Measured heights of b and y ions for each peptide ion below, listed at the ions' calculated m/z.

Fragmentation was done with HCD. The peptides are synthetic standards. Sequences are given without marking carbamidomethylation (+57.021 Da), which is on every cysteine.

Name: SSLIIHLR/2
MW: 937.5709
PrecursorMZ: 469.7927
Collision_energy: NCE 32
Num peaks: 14
175.071 120 b2
175.119 170 y1
269.677 80 y4^2+
288.155 240 b3
288.203 100 y2
326.219 120 y5^2+
382.761 120 y6^2+
401.239 80 b4
425.262 440 y3
426.277 110 y7^2+
538.346 999 y4
651.430 659 y5
764.514 210 y6
851.546 30 y7

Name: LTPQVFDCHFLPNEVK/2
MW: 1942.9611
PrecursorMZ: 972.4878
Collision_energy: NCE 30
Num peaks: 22
147.113 20 y1
215.139 20 b2
246.181 40 y2
489.267 20 y4
539.319 20 b5
586.320 250 y5
699.404 70 y6
703.332 10 y11^2+
752.866 50 y12^2+
816.896 20 y13^2+
846.472 50 y7
865.422 999 y14^2+
915.946 70 y15^2+
983.531 40 y8
1098.504 10 b9
1143.562 70 y9
1245.572 50 b10
1258.589 60 y10
1358.656 60 b11
1405.657 130 y11
1504.725 60 y12
1729.837 20 y14

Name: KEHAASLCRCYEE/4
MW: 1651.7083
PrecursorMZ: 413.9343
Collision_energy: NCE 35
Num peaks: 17
148.060 999 y1
198.106 87 b3^2+
233.624 174 b4^2+
258.145 58 b2
269.143 246 b5^2+
312.659 217 b6^2+
351.847 87 b9^3+
369.201 72 b7^2+
395.204 376 b3
405.190 174 b10^3+
466.241 217 b4
527.267 159 b9^2+
537.278 116 b5
607.282 405 b10^2+
624.310 159 b6
688.814 58 b11^2+
737.394 14 b7

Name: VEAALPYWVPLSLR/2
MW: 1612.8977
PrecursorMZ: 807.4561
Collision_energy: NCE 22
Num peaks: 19
229.118 30 b2
300.155 50 b3
371.193 160 b4
484.277 380 b5
565.821 130 y9^2+
581.329 10 b6
585.372 110 y5
622.364 60 y10^2+
684.440 50 y6
693.401 20 y12^2+
744.393 10 b7
870.520 40 y7
930.472 20 b8
1029.540 40 b9
1033.583 20 y8
1130.636 999 y9
1243.720 60 y10
1314.757 20 y11
1385.794 10 y12

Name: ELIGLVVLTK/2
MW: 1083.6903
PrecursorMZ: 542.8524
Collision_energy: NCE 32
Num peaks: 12
147.113 50 y1
243.134 390 b2
248.160 140 y2
356.218 20 b3
361.245 190 y3
413.239 10 b4
421.789 50 y8^2+
460.313 210 y4
559.381 340 y5
672.465 150 y6
729.487 999 y7
842.571 410 y8

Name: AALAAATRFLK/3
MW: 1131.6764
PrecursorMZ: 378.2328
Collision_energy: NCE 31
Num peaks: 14
143.081 649 b2
147.113 519 y1
256.166 280 b3
260.197 110 y2
327.203 50 b4
368.229 190 y6^2+
403.748 649 y7^2+
439.266 949 y8^2+
495.808 220 y9^2+
563.366 80 y4
664.414 350 y5
735.451 759 y6
806.488 999 y7
877.525 699 y8

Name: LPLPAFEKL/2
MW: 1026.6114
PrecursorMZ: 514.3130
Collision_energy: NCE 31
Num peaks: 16
132.102 30 y1
211.144 729 b2
260.197 80 y2
324.228 140 b3
352.703 270 y6^2+
389.239 40 y3
409.245 60 y7^2+
457.771 300 y8^2+
536.308 60 y4
607.345 50 y5
639.386 20 b6
704.398 999 y6
768.429 50 b7
817.482 210 y7
896.524 20 b8
914.535 170 y8

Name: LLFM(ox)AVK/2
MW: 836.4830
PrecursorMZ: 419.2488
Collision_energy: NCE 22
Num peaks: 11
147.113 50 y1
227.175 340 b2
246.181 10 y2
306.165 30 y5^2+
317.218 20 y3
362.707 40 y6^2+
464.254 50 y4
592.316 10 b5
611.322 999 y5
691.385 10 b6
724.406 210 y6

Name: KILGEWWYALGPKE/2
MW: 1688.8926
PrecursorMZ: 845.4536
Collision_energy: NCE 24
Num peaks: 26
148.060 92 y1
242.186 500 b2
276.155 111 y2
355.270 462 b3
373.208 462 y3
412.292 130 b4
430.230 999 y4
541.334 500 b5
543.314 388 y5
614.351 407 y6
707.880 130 b12^2+
724.864 203 y12^2+
727.414 315 b6
771.927 648 b13^2+
777.414 462 y7
781.406 315 y13^2+
913.493 240 b7
963.493 500 y8
1076.556 259 b8
1147.594 222 b9
1149.573 592 y9
1260.678 462 b10
1278.615 111 y10
1317.699 203 b11
1335.637 500 y11
1448.721 462 y12